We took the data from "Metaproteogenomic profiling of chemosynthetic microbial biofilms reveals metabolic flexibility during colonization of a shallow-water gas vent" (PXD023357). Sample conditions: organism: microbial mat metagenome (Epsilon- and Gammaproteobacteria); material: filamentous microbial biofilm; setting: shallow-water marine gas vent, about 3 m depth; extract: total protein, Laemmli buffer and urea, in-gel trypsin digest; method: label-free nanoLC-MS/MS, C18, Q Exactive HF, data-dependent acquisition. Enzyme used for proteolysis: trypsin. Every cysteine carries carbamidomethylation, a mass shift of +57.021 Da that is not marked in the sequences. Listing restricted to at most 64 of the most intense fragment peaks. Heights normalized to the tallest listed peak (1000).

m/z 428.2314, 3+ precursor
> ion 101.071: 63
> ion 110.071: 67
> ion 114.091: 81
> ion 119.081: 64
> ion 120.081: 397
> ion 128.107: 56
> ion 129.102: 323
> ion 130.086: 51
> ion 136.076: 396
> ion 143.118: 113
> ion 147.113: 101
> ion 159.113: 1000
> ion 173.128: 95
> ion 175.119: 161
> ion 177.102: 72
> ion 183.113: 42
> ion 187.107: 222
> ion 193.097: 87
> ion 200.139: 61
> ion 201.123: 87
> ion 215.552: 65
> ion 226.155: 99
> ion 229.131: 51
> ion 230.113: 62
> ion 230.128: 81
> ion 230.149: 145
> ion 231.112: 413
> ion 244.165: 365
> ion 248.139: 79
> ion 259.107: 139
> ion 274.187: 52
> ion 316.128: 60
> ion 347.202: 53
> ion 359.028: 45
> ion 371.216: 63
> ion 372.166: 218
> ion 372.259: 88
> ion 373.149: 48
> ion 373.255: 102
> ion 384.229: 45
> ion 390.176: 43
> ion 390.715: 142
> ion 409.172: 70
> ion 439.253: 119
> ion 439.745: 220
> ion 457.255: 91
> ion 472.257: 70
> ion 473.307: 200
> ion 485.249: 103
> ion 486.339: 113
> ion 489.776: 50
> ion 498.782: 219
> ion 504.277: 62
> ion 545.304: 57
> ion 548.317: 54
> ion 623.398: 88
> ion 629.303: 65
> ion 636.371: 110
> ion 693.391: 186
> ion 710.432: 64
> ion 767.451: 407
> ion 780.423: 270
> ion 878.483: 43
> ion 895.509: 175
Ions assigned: [(147.113, "y1"), (244.165, "y2"), (372.259, "y3"), (473.307, "y4"), (636.371, "y5"), (693.391, "y6"), (347.202, "y6²⁺"), (780.423, "y7"), (390.715, "y7²⁺"), (504.277, "y10²⁺"), (390.176, "b4"), (129.102, "y1-H2O"), (130.086, "y1-NH3"), (226.155, "y2-H2O"), (259.107, "b2-NH3"), (316.128, "b3-NH3"), (372.166, "b4-H2O"), (373.149, "b4-NH3"), (485.249, "b5-H2O"), (629.303, "b7-H2O"), (101.071, "a1"), (248.139, "a2"), (409.172, "internal SGYT"), (120.081, "imm(F)"), (136.076, "imm(Y)")]
Interpretation: QFGGLSGYTKPK [likely]; alternatively QFGGISGYTKPK [long shot]
I/L variants: identical fragment masses.
Neutral mass: 1281.672 Da